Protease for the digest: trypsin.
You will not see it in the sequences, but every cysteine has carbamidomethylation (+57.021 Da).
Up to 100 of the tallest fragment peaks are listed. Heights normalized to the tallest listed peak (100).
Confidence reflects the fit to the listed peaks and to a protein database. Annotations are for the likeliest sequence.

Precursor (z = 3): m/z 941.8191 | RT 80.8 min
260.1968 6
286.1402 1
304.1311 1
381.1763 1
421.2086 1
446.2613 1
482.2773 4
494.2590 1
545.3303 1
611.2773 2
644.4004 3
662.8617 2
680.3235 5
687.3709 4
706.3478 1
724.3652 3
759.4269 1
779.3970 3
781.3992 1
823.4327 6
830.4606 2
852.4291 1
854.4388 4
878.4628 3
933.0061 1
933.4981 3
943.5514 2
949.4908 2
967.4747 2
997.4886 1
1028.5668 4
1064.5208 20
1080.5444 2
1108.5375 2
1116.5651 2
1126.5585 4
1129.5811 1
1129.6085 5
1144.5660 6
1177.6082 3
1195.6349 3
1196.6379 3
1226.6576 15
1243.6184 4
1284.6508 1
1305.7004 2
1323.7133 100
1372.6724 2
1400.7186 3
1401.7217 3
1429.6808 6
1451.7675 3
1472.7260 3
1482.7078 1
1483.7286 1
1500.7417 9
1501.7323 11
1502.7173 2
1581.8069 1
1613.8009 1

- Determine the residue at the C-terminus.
  Lysine, symbol K.

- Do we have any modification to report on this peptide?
  Affirmative: acetylation on the N-terminus.

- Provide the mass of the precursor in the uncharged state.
  2822.435 Da, obtained as 3 × (m/z − 1.00728).

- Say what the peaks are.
  y_2: 260.1968
int. VEG: 286.1402
int. PPGE: 381.1763
int. VSSF: 421.2086
y_4: 446.2613
int. PPGEL: 494.2590
y_5: 545.3303
b_5: 611.2773
y_6: 644.4004
b_6-H2O: 706.3478
b_6: 724.3652
y_7: 759.4269
b_7: 823.4327
y_8: 830.4606
y_9: 943.5514
b_9: 997.4886
a_10: 1116.5651
b_10-H2O: 1126.5585
y_11: 1129.6085
b_10: 1144.5660
y_12: 1226.6576
b_11: 1243.6184
y_13-H2O: 1305.7004
y_13: 1323.7133
b_12: 1372.6724
b_13: 1429.6808
y_15: 1451.7675
b_14-H2O: 1482.7078
b_14-NH3: 1483.7286
b_14: 1500.7417
b_14 isotope: 1501.7323

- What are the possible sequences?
  (+42.01)-SSHKEIVSSFVEGAPPGELADVVADIK
How sure: 99%

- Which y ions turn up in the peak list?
  y2, y4, y5, y6, y7, y8, y9, y11, y12, y13 and y15.

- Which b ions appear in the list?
  b5, b6, b7, b9, b10, b11, b12, b13 and b14.

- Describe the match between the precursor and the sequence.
  Since the calculated m/z is 941.8185, the error works out to +0.6 ppm.

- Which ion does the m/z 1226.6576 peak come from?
  Ion y_12 is the peak at m/z 1226.6576: the last 12 residues (PGELADVVADIK), charge 1+.